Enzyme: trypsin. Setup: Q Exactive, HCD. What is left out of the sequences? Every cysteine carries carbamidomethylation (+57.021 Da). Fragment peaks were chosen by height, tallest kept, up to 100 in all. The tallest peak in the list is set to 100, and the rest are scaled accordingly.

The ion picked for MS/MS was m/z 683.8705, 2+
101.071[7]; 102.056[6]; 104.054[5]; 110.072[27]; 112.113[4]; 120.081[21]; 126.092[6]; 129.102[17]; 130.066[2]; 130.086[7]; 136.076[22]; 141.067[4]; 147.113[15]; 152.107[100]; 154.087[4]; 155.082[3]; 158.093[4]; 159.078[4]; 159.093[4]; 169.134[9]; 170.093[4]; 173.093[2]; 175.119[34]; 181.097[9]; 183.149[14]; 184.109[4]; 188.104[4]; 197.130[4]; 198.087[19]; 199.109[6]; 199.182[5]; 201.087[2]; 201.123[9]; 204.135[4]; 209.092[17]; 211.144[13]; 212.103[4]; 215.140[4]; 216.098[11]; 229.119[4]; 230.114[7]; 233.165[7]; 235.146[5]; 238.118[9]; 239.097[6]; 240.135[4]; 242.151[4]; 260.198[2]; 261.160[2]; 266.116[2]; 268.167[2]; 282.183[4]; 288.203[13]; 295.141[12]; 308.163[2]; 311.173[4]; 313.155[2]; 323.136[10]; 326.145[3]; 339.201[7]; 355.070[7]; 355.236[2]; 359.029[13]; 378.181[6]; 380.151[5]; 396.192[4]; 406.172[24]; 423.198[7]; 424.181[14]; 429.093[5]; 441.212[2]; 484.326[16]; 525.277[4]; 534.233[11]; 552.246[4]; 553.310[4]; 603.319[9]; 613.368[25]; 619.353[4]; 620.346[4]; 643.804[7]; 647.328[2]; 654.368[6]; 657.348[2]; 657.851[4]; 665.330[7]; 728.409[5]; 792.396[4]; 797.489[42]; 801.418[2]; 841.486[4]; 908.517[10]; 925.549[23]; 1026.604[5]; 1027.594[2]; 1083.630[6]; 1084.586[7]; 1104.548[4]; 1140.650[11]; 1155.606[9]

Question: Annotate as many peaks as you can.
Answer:
- y1, 175.119
- y2, 288.203
- y3, 484.326
- y4, 613.368
- y6, 797.489
- y7, 925.549
- y8, 1026.604
- y9, 1083.630
- y10, 1140.650
- y11^2, 619.353
- y1-NH3, 158.093
- y7-NH3, 908.517
- b2-H2O, 209.092
- b3-H2O, 266.116
- b4-H2O, 323.136
- b5-H2O, 424.181
- b6-H2O, 552.246
- b7-H2O, 665.330
- a1, 102.056
- a2, 199.109
- internal GGT-H2O, 198.087
- internal PGG, 212.103
- internal GGT, 216.098
- internal PGGTQ, 441.212
- Imm-Q, 101.071

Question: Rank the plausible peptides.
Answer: EPGGTQLAEK[Crotonyl]LR
Confidence: firm, 99%
Other possibilities: -